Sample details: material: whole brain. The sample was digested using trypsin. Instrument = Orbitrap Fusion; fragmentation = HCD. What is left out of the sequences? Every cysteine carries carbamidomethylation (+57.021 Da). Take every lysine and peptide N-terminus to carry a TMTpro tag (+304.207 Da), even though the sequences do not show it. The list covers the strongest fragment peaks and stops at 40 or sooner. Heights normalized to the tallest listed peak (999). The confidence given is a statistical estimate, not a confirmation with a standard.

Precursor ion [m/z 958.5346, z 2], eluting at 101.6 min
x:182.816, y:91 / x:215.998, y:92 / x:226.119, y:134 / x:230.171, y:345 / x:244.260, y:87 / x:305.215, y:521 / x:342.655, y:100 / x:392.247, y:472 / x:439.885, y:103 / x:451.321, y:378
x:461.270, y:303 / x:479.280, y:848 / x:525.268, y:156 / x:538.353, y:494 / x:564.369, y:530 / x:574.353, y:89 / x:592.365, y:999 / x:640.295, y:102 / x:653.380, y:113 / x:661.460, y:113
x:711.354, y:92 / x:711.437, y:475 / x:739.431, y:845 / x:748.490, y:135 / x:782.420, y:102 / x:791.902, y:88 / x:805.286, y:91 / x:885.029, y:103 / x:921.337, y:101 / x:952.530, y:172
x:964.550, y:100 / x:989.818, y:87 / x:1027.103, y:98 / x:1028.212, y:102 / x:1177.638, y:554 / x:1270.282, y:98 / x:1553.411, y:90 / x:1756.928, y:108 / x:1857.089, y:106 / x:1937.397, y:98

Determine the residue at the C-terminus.
Lysine [K].

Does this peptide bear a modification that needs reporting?
No, there is none to report.

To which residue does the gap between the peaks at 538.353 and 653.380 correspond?
That is a gap of 115.027, so it matches aspartate (D) (residue mass 115.027).

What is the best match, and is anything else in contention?
SSLFPQGLEDSK (0.99)

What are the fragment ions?
451.321 -> y1 +K, 538.353 -> y2 +S, 653.380 -> y3 +D, 782.420 -> y4 +E, 952.530 -> y6 +GL, 1177.638 -> y8 +PQ, 392.247 -> b1 +S, 479.280 -> b2 +S, 592.365 -> b3 +L, 739.431 -> b4 +F, 964.550 -> b6 +PQ, 461.270 -> b2-H2O, 574.353 -> b3-H2O, 564.369 -> a3, 711.437 -> a4, 226.119 -> int. PQ, 525.268 -> int. PQGLE, 640.295 -> int. PQGLED, 305.215 -> whole tag

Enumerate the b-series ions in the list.
b1, b2, b3, b4 and b6.

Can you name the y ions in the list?
y1, y2, y3, y4, y6 and y8.

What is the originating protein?
Glutamate receptor ionotropic, NMDA 2A (Grin2a, Q00959), residues 1341 to 1352.

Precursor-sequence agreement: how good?
Theoretical m/z = 958.5347, thus error = -0.1 ppm.